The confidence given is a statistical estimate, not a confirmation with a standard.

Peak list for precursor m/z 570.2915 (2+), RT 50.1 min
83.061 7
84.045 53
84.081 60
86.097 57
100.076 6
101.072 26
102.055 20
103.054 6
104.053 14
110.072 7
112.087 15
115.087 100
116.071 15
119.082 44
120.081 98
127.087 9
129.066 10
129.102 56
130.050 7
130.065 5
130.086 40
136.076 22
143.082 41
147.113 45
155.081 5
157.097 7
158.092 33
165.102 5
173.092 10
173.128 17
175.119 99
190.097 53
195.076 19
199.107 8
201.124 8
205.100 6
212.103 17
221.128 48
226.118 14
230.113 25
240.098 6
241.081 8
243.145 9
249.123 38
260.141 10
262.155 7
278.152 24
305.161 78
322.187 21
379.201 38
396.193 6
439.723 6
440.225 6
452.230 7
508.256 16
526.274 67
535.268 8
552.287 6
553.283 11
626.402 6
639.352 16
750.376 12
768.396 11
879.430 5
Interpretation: AATQELFTMK (confident, 99%)
Chemical formula: C50H82N12O16S
Matched intensity: 53%
Cleavages seen: 7 of 9
Protein match: Gamma-glutamyl phosphate reductase (proA, A0A0B6AKC6)
Position in protein: 190-199
Organism: Priestia megaterium
Observed mass: 1138.568 Da
Labelled peaks: 147.113: y1, 278.152: y2, 379.201: y3, 526.274: y4, 639.352: y5, 768.396: y6, 143.082: b2, 129.102: y1-H2O, 130.086: y1-NH3, 260.141: y2-H2O, 508.256: y4-H2O, 879.430: y7-NH3, 439.723: y7-H2O^2, 226.118: b3-H2O, 115.087: a2, 84.045: imm E-H2O, 84.081: imm K-NH3, 86.097: imm L/I, 101.072: imm Q, 102.055: imm E, 104.053: imm M, 120.081: imm F, 440.225: y7-H2O^2 M+1

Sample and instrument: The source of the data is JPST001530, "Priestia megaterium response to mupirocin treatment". The sample is from Priestia megaterium NBRC 15308 = ATCC 14581. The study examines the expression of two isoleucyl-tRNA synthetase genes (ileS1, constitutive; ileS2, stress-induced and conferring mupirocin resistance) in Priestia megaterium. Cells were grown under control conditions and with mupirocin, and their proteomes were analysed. Conditions of this sample: strain: NBRC 15308 (ATCC 14581). The peptides result from digestion with trypsin. Tandem mass spectra were obtained on Q Exactive.